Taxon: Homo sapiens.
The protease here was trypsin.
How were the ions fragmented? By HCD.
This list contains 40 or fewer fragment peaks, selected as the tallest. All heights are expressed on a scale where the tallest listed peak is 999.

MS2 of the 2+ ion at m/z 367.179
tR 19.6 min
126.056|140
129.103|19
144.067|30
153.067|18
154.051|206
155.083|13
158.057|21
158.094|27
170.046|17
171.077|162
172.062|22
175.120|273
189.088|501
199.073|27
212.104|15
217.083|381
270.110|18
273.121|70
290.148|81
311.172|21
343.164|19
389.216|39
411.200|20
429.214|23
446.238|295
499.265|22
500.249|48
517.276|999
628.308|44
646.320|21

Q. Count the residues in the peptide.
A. 7 residues.

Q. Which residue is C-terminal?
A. R (arginine).

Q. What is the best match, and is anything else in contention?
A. SEAGVDR
Estimated confidence: 0.99
Next best: none

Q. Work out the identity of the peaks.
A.
158.09	y1-NH3
175.12	y1
189.09	a2
199.07	b2-H2O
217.08	b2
270.11	b3-H2O
273.12	y2-NH3
290.15	y2
343.16	int(AGVD)
389.22	y3
429.21	y4-NH3
446.24	y4
499.27	y5-H2O
500.25	y5-NH3
517.28	y5
628.31	y6-H2O
646.32	y6